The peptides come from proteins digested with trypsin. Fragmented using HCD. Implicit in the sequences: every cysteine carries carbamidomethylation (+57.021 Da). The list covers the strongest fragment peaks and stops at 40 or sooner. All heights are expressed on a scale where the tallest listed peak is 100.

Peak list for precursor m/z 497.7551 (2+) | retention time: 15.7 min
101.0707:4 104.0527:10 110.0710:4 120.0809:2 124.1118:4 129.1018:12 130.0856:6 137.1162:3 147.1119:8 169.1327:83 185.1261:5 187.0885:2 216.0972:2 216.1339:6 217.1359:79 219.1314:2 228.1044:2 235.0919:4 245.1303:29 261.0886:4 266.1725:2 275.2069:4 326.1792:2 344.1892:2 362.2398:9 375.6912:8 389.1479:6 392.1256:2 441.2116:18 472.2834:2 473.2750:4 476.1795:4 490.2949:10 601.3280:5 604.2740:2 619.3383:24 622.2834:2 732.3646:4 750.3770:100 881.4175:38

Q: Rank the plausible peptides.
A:
1. LMMEQSKK (99%)

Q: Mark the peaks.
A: 147.1119 y1, 275.2069 y2, 362.2398 y3, 490.2949 y4, 619.3383 y5, 750.3770 y6, 375.6912 y6++, 881.4175 y7, 441.2116 y7++, 245.1303 b2, 129.1018 y1-H2O, 130.0856 y1-NH3, 472.2834 y4-H2O, 601.3280 y5-H2O, 732.3646 y6-H2O, 217.1359 a2, 216.0972 internal-QS, 216.1339 internal-SK, 261.0886 internal-ME, 326.1792 internal-QSK-H2O, 344.1892 internal-QSK, 389.1479 internal-MEQ, 392.1256 internal-MME, 476.1795 internal-MEQS, 101.0707 immonium Q, 104.0527 immonium M